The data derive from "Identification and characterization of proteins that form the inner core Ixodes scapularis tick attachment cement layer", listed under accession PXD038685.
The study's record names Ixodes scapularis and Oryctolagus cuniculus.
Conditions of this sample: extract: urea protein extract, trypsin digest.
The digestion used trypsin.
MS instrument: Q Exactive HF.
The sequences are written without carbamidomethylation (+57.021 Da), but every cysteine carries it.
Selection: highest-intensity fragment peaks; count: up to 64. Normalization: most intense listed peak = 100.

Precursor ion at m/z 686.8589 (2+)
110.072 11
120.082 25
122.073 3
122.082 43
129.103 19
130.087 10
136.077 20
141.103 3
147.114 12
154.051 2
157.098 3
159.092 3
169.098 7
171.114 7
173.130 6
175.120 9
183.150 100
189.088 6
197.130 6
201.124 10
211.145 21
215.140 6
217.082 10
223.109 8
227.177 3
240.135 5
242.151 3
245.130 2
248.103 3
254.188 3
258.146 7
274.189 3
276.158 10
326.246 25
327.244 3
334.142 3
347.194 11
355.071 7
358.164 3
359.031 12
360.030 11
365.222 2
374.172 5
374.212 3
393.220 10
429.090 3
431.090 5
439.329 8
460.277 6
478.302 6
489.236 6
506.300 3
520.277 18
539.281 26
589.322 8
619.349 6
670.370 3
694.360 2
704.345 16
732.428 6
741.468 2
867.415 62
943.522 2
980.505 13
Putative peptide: (pyro)-QLAPIYDELAEK (99%)
Formula: C63H97N13O21 | Precursor mass error: +8.0 ppm | Explained intensity: 38% | Bonds covered: 9 of 11 | Source protein: Protein disulfide-isomerase (8037869, B7Q9F1) | Taxon: Ixodes scapularis | Observed mass: 1371.703 Da
Peaks accounted for:
110.072 11 ?
120.082 25 ?
122.073 3 ?
122.082 43 ?
129.103 19 y1-H2O
130.087 10 y1-NH3
136.077 20 Y immonium
141.103 3 ?
147.114 12 y1
154.051 2 ?
157.098 3 ?
159.092 3 ?
169.098 7 ?
171.114 7 ?
173.130 6 ?
175.120 9 ?
183.150 100 ?
189.088 6 ?
197.130 6 a2
201.124 10 ?
211.145 21 ?
215.140 6 ?
217.082 10 ?
223.109 8 ?
227.177 3 ?
240.135 5 ?
242.151 3 ?
245.130 2 ?
248.103 3 ?
254.188 3 ?
258.146 7 y2-H2O
274.189 3 ?
276.158 10 y2
326.246 25 ?
327.244 3 ?
334.142 3 ?
347.194 11 y3
355.071 7 ?
358.164 3 DEL internal
359.031 12 ?
360.030 11 ?
365.222 2 a4
374.172 5 ?
374.212 3 PIY internal
393.220 10 b4
429.090 3 ?
431.090 5 ?
439.329 8 ?
460.277 6 y4
478.302 6 a5
489.236 6 PIYD internal
506.300 3 b5
520.277 18 ?
539.281 26 y9^2+
589.322 8 y5
619.349 6 ?
670.370 3 ?
694.360 2 ?
704.345 16 y6
732.428 6 ?
741.468 2 ?
867.415 62 y7
943.522 2 ?
980.505 13 y8